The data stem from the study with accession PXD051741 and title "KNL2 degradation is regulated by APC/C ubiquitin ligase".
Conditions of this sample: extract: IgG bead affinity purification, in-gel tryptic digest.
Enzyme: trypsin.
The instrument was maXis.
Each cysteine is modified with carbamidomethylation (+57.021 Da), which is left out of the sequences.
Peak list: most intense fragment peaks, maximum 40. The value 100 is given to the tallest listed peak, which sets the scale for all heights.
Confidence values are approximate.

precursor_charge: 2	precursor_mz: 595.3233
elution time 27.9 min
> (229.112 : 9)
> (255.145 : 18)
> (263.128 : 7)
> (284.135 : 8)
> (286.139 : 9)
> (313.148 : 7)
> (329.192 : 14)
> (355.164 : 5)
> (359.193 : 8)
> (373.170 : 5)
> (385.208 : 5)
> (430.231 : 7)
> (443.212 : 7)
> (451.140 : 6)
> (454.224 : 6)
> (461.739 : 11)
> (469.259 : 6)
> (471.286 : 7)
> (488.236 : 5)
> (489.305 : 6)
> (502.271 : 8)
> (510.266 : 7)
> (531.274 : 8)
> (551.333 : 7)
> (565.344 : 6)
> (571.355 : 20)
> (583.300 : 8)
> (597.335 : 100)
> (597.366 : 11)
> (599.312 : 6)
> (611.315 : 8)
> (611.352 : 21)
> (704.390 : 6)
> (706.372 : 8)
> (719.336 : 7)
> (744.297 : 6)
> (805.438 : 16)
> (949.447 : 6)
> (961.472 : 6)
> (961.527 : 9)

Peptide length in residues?
Residue count: 11.

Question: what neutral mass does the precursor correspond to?
From (m/z − 1.00728) × 2 we get 1188.632 Da.

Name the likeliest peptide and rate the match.
1) IDGVTSQLTQK - 0.99

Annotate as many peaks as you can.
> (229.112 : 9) [?]
> (255.145 : 18) [?]
> (263.128 : 7) [?]
> (284.135 : 8) [?]
> (286.139 : 9) [b3]
> (313.148 : 7) [?]
> (329.192 : 14) [?]
> (355.164 : 5) [?]
> (359.193 : 8) [y3-17]
> (373.170 : 5) [?]
> (385.208 : 5) [b4]
> (430.231 : 7) [?]
> (443.212 : 7) [?]
> (451.140 : 6) [?]
> (454.224 : 6) [?]
> (461.739 : 11) [?]
> (469.259 : 6) [?]
> (471.286 : 7) [y4-18]
> (488.236 : 5) [?]
> (489.305 : 6) [y4]
> (502.271 : 8) [?]
> (510.266 : 7) [?]
> (531.274 : 8) [?]
> (551.333 : 7) [?]
> (565.344 : 6) [?]
> (571.355 : 20) [?]
> (583.300 : 8) [?]
> (597.335 : 100) [?]
> (597.366 : 11) [?]
> (599.312 : 6) [?]
> (611.315 : 8) [?]
> (611.352 : 21) [?]
> (704.390 : 6) [y6]
> (706.372 : 8) [?]
> (719.336 : 7) [?]
> (744.297 : 6) [?]
> (805.438 : 16) [y7]
> (949.447 : 6) [?]
> (961.472 : 6) [?]
> (961.527 : 9) [y9]

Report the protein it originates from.
Conserved oligomeric Golgi complex subunit 1 (COG1, Q9FFF3), residues 884 to 894 (not unique: other genes encoding it, 4).

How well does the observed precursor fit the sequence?
Since the calculated m/z is 595.3248, the error works out to -2.5 ppm.